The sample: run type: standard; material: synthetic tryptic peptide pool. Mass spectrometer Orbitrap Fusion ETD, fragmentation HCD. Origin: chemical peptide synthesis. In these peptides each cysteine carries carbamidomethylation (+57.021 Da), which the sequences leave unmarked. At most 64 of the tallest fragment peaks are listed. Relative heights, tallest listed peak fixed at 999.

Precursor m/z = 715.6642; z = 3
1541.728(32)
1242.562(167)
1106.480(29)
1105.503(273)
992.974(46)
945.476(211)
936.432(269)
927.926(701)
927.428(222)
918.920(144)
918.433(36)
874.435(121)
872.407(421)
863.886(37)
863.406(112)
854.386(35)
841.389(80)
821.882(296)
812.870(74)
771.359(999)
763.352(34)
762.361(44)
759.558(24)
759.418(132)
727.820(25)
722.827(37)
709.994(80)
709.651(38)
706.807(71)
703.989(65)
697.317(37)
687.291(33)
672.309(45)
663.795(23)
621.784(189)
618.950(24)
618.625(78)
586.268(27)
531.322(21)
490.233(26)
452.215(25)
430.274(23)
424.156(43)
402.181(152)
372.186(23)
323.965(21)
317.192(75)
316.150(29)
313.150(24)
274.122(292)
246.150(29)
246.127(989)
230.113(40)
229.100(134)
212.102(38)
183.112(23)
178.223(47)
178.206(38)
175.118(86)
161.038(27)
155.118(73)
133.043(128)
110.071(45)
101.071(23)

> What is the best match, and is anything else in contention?
CLQTTPTTHCADNNTIAAR
Conf.: 0.99

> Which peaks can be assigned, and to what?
{"immonium Q": 101.071, "immonium H": 110.071, "a1": 133.043, "y1": 175.118, "int QT-18": 212.102, "int QT": 230.113, "a2": 246.127, "b2": 274.122, "y3": 317.192, "b3": 402.181, "y4": 430.274, "y5": 531.322, "b5-18": 586.268, "y11^2": 621.784, "y12-17^2": 663.795, "y12^2": 672.309, "precursor-17^3": 709.994, "y13^2": 722.827, "y7": 759.418, "y14-18^2": 762.361, "y14^2": 771.359, "y15-18^2": 812.870, "y15^2": 821.882, "y16-18^2": 863.406, "y16-17^2": 863.886, "y16^2": 872.407, "y8": 874.435, "y17-17^2": 927.926, "y17^2": 936.432, "y9": 945.476, "y18^2": 992.974, "y10": 1105.503, "y11": 1242.562}